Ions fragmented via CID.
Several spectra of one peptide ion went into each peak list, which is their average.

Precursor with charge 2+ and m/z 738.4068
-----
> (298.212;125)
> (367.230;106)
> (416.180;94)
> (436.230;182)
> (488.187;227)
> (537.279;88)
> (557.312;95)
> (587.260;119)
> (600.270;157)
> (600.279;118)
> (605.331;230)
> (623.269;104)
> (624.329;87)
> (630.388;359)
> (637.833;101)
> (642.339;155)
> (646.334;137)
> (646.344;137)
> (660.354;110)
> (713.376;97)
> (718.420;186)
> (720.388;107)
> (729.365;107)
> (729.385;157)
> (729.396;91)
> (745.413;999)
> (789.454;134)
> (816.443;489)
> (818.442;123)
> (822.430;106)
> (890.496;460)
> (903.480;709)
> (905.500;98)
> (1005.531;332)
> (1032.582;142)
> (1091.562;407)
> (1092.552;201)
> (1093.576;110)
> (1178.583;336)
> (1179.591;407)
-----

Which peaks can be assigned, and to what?
y6 (630.388); y7 +N(deam) (745.413); y8 +A (816.443); y9 +S (903.480); y11 +ST (1091.562); y12 +S (1178.583); y13++ +L (646.344); b3 +ALL (298.212); b7 (660.354); y11-H2O++ (537.279); y13-NH3++ (637.833); b4-H2O (367.230); b7-H2O (642.339); b8-H2O (713.376); precursor-H2O++ (729.396); y11 13C (1092.552); y12 13C (1179.591)

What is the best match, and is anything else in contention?
ALLSSTSAN(deam)GTAILR, firm, 99%

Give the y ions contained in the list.
y6, y7, y8, y9, y11, y12 and y13.

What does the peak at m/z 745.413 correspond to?
m/z 745.413 is y7: the last 7 residues (NGTAILR), charge 1+.

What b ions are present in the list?
b3 and b7.

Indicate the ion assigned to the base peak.
The m/z 745.413 peak is y7, meaning the last 7 residues (NGTAILR), charge 1+.